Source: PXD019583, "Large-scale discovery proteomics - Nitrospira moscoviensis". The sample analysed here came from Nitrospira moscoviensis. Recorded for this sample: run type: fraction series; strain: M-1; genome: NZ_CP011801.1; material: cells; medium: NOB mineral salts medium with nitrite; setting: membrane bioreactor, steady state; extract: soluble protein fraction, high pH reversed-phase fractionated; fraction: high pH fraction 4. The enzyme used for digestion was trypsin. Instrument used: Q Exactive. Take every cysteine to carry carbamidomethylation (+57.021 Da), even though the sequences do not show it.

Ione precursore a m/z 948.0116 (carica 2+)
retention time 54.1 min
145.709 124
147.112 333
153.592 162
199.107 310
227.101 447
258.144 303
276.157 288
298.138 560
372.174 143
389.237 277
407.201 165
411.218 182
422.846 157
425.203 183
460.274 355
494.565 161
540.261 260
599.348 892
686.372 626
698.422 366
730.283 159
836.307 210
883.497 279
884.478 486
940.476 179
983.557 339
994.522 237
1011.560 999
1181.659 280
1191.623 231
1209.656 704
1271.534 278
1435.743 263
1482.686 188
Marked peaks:
- 147.112: y1
- 199.107: int. PT
- 227.101: int. PE
- 258.144: y2-H2O
- 276.157: y2
- 298.138: int. PEA
- 389.237: y3
- 425.203: int. PTPE
- 460.274: y4
- 540.261: int. PEALE
- 599.348: b5
- 686.372: y6
- 698.422: b6
- 883.497: b8
- 884.478: y8
- 983.557: a9
- 994.522: b9-NH3
- 1011.560: b9
- 1181.659: a11
- 1209.656: b11
- 1435.743: b13
Suggested sequence: RLTLDVGQQPTPEALEK, probability 0.99
Modified residues: none | Molecular formula: C82H139N23O28 | Mass error: -3.9 ppm | Share of listed intensity explained: 79% | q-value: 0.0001 | From protein: ATP-citrate lyase, beta subunit (aclB, A0A0K2G827) | Protein positions: 137-153